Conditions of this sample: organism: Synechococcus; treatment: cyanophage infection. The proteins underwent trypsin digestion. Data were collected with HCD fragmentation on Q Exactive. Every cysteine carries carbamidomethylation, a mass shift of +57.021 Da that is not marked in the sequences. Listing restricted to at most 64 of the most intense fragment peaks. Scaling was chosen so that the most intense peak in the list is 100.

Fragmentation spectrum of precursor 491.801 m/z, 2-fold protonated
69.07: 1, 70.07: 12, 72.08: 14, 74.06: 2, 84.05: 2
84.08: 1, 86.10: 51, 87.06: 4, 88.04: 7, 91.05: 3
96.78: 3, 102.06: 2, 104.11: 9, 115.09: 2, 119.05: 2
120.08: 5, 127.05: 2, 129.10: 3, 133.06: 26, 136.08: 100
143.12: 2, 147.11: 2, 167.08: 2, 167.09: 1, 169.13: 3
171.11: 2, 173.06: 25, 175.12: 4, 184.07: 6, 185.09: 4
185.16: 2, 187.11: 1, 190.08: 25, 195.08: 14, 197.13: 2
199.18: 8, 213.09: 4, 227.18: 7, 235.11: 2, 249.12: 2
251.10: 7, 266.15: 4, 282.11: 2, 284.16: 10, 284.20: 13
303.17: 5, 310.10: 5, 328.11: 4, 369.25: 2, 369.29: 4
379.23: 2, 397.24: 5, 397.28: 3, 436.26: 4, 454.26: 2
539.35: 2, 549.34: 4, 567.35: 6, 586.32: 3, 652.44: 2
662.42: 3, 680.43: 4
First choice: ILGLPSVIGN
Confidence: near certain
Mods: none
Calculated mass: 981.5859 Da
Explained intensity: 51%
Cleavages seen: 6 of 9
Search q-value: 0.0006
Stretches of unproven order: P5-V7
Marked peaks:
69.07: 1 none, 70.07: 12 immonium P, 72.08: 14 immonium V, 74.06: 2 none, 84.05: 2 none
84.08: 1 none, 86.10: 51 immonium L/I, 87.06: 4 immonium N, 88.04: 7 none, 91.05: 3 none
96.78: 3 none, 102.06: 2 none, 104.11: 9 none, 115.09: 2 none, 119.05: 2 none
120.08: 5 none, 127.05: 2 none, 129.10: 3 none, 133.06: 26 y1, 136.08: 100 none
143.12: 2 internal LG-CO, 147.11: 2 none, 167.08: 2 internal PS-H2O, 167.09: 1 none, 169.13: 3 none
171.11: 2 internal LG, 173.06: 25 y2-NH3, 175.12: 4 none, 184.07: 6 none, 185.09: 4 internal PS
185.16: 2 none, 187.11: 1 internal SV, 190.08: 25 y2, 195.08: 14 none, 197.13: 2 none
199.18: 8 a2, 213.09: 4 none, 227.18: 7 b2, 235.11: 2 none, 249.12: 2 none
251.10: 7 none, 266.15: 4 internal PSV-H2O, 282.11: 2 none, 284.16: 10 internal PSV, 284.20: 13 b3
303.17: 5 y3, 310.10: 5 none, 328.11: 4 none, 369.25: 2 none, 369.29: 4 a4
379.23: 2 none, 397.24: 5 none, 397.28: 3 b4, 436.26: 4 none, 454.26: 2 internal PSVIG
539.35: 2 none, 549.34: 4 none, 567.35: 6 none, 586.32: 3 y6, 652.44: 2 a7
662.42: 3 b7-H2O, 680.43: 4 b7